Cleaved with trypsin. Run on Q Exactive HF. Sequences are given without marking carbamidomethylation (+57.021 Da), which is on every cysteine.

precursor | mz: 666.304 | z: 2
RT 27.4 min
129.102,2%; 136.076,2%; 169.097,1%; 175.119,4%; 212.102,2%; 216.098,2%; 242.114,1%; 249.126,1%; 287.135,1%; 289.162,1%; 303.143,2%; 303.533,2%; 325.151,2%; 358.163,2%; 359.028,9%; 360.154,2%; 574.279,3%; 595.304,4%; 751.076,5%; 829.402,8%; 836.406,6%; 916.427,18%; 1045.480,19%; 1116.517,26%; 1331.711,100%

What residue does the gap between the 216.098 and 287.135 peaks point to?
Spacing 71.037 -> alanine (A), residue mass 71.037.

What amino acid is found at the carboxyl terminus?
It is arginine (R).

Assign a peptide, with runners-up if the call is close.
TNAESYAWYAR, probability 0.99

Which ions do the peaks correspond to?
Y immonium: 136.076
y1: 175.119
b2: 216.098
b3: 287.135
y4: 595.304
y6: 829.402
y7: 916.427
y8: 1045.480
y9: 1116.517

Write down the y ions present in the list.
y1, y4, y6, y7, y8 and y9.

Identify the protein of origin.
Uncharacterized protein (CHLRE_07g326250v5, A0A2K3DJI9), residues 65 to 75.